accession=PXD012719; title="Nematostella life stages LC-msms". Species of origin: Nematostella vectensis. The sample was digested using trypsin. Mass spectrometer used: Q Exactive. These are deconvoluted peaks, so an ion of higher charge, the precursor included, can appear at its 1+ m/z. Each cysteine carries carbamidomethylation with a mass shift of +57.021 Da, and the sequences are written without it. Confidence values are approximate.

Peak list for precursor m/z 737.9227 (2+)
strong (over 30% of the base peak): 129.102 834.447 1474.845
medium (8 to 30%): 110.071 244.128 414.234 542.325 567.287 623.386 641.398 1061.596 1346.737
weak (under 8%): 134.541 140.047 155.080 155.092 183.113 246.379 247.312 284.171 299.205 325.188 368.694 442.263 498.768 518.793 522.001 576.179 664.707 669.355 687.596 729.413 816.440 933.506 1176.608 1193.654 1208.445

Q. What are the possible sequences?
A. KAVDKVPGIGPEHK
Estimated confidence: confident
Other contenders: none found

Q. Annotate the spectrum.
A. y8 = 834.447; y1-H2O = 129.102; b4 = 414.234; internal DK = 244.128; y5 = 567.287; b6-H2O = 623.386; b6 = 641.398; imm H = 110.071; y10 = 1061.596; y13 = 1346.737; b5 = 542.325; y8-H2O = 816.440; precursor-NH3 2+ = 729.413; y9 = 933.506; internal VDKV = 442.263; b3 = 299.205; internal PG = 155.080; y2 = 284.171; b2-NH3 = 183.113; internal PGIG = 325.188

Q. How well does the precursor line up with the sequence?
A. The deviation from the calculated m/z of 737.9225 is +0.3 ppm.